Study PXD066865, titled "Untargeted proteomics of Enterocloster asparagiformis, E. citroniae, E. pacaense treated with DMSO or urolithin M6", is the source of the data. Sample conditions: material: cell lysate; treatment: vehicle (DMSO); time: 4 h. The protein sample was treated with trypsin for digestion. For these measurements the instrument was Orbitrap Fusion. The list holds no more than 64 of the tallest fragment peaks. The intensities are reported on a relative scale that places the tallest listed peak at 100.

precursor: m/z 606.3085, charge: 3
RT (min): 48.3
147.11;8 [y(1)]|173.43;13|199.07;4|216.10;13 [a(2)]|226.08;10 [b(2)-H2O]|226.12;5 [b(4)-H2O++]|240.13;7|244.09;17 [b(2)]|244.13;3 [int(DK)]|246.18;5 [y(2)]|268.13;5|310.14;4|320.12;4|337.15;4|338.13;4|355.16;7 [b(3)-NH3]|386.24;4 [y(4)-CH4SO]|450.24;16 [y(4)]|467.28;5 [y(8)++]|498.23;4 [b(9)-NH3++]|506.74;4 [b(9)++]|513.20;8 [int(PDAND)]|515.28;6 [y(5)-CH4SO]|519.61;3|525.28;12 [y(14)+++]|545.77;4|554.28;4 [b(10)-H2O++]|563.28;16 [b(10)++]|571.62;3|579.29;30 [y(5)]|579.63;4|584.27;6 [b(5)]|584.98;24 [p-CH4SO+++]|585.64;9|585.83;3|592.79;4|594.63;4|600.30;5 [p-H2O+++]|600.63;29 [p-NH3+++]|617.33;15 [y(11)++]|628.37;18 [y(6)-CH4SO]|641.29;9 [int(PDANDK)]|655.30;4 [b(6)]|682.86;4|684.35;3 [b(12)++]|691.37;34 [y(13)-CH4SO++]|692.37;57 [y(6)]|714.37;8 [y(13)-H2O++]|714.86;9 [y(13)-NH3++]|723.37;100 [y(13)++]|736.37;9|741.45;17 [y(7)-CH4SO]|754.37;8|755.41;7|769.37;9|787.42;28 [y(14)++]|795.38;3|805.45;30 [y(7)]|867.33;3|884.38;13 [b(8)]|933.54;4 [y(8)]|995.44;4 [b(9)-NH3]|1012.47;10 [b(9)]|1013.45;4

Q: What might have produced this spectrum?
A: NEKPDANDKIIEGM[+15.9949]VK
Certainty: 0.99